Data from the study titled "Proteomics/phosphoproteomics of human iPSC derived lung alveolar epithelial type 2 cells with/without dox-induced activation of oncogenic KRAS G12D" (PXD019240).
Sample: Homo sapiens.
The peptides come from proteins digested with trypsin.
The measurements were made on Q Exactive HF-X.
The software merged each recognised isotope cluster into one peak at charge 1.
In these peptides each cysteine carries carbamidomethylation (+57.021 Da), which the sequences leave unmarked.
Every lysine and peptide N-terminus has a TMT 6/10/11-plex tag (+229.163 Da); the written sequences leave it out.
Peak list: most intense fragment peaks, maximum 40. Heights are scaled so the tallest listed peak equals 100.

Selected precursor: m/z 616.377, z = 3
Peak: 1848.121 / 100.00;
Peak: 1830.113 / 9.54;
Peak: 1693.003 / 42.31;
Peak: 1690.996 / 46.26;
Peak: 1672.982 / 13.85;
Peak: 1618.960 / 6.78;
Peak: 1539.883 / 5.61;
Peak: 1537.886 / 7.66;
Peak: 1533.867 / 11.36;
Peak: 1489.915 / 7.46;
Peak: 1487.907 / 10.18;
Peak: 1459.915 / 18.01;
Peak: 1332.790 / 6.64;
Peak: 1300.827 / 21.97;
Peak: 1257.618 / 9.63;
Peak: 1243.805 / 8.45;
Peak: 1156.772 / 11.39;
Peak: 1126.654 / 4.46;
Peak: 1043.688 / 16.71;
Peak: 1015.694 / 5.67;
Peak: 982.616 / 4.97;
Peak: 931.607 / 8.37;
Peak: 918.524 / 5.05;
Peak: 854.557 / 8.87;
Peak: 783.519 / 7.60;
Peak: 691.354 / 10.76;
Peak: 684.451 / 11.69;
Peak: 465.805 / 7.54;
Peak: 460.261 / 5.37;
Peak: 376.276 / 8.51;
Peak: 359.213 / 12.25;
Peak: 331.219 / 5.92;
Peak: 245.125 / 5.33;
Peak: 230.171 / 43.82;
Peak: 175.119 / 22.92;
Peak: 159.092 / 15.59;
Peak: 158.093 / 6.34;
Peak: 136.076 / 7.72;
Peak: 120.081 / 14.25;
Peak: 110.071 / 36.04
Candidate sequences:
1. ETLKLISGWVSR (prob. 0.99)
Modifications: only the fixed ones
Formula: C79[13C]8H145N19[15N]2O22
Share of listed intensity explained: 33%
Cleavages seen: 8 of 11
Measured neutral mass: 1846.109 Da
Fragment ions: 158.09 y1-NH3+, 159.09 imm(W), 175.12 y1+, 230.17 tag ion, 245.13 y2-NH3+, 331.22 a1+, 359.21 b1+, 460.26 b2+, 465.81 b4++, 691.35 y6+, 1015.69 a5+, 1043.69 b5+, 1156.77 b6+, 1243.81 b7+, 1300.83 b8+